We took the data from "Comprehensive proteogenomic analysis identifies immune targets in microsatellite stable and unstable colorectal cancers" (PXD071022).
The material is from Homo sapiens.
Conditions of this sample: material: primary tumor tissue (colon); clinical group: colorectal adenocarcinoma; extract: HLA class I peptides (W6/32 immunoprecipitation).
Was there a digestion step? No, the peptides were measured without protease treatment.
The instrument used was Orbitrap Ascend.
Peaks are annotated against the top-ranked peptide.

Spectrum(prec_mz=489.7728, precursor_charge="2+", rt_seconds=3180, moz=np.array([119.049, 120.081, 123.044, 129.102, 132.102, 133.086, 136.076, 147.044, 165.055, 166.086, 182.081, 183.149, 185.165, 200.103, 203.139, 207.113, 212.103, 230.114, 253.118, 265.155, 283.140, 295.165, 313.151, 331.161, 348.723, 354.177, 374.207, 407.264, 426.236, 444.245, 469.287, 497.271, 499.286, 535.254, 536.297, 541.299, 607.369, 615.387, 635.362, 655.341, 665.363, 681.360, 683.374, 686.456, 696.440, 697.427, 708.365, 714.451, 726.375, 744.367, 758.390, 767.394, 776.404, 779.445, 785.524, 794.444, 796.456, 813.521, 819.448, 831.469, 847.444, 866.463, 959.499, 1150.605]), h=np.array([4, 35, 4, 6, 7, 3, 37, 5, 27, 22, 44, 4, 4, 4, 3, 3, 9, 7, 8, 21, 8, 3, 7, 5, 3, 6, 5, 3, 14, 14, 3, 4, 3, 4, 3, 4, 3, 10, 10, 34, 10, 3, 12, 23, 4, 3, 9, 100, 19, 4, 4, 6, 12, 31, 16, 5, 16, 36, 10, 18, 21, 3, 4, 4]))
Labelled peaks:
- 136.076: imm. Y
- 779.445: y7
- 847.444: b8
- 776.404: b7
- 819.448: a8
- 132.102: y1
- 758.390: b7-H2O
- 200.103: b2
- 203.139: y2
- 469.287: b4
First choice: AQLRYGSAL - firm, 98%
Mods: none
Monoisotopic mass: 977.5294 Da
Mass error: +1.7 ppm
Matched intensity: 17%
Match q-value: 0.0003
Taxon: Homo sapiens
Stretches of unproven order: A1-Q2, L3-R4, Y5-S7
Further peaks fit a co-eluting peptide: TQTLPNAAY (2+), giving y1 182.081, b2 230.114, y2 253.118, b3 331.161, b4 444.245, y5 535.254, b5 541.299, b6 655.341, b7 726.375